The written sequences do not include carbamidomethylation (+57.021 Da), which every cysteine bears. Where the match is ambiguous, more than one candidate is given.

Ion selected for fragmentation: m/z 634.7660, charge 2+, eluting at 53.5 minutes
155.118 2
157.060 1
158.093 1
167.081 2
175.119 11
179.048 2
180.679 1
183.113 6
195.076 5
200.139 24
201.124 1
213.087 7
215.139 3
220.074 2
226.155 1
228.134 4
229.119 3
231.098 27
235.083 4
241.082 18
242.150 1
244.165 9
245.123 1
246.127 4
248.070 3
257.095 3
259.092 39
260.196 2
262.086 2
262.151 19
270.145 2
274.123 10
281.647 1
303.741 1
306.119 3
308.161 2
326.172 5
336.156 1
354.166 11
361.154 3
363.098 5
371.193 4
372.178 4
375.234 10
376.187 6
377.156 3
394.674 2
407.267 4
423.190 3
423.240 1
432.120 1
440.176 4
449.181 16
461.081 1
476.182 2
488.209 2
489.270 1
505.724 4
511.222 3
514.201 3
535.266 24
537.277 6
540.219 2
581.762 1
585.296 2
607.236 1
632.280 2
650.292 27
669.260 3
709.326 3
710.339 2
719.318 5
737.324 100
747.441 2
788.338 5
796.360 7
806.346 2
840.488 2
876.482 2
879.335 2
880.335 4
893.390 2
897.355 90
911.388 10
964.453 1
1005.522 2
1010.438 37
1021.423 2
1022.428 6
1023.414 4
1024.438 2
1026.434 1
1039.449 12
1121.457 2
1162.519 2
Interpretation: EELCSDCISR
Probability correct: 0.99
Modifications: only the fixed ones; Molecular formula: C48H81N15O21S2; Calculated monoisotopic mass: 1267.5173 Da; Bond coverage: 8 of 9; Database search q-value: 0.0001; Species: Aquifex aeolicus; Measured neutral mass: 1267.517 Da; Stretches of unproven order: none
Identified fragments: y1-NH3 = 158.09 | y1 = 175.12 | int(IS-H2O) = 183.11 | int(IS) = 201.12 | int(CS-CO) = 220.07 | a2 = 231.10 | b2-H2O = 241.08 | y2-NH3 = 245.12 | int(LC-CO) = 246.13 | int(CS) = 248.07 | b2 = 259.09 | y2 = 262.15 | int(LC) = 274.12 | b3-H2O = 354.17 | int(LCS) = 361.15 | int(CSD) = 363.10 | b3 = 372.18 | y3 = 375.23 | y7-H2O++ = 440.18 | y7++ = 449.18 | int(LCSD) = 476.18 | y8++ = 505.72 | b4-H2O = 514.20 | y4 = 535.27 | y5-H2O = 632.28 | y5 = 650.29 | y6-H2O = 719.32 | y6 = 737.32 | y7-NH3 = 880.34 | y7 = 897.36 | y8 = 1010.44

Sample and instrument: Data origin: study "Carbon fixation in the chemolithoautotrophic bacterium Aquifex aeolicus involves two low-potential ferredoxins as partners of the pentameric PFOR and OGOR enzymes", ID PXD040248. In terms of species, the sample is from Aquifex aeolicus. Recorded for this sample: strain: VF5; material: cells; medium: SME mineral medium with thiosulfate under H2/CO2; time: late exponential phase; extract: total protein extract (5% SDS), S-Trap digestion. Proteins were subjected to digestion with trypsin. The spectra come from Q Exactive, and fragmentation was by HCD.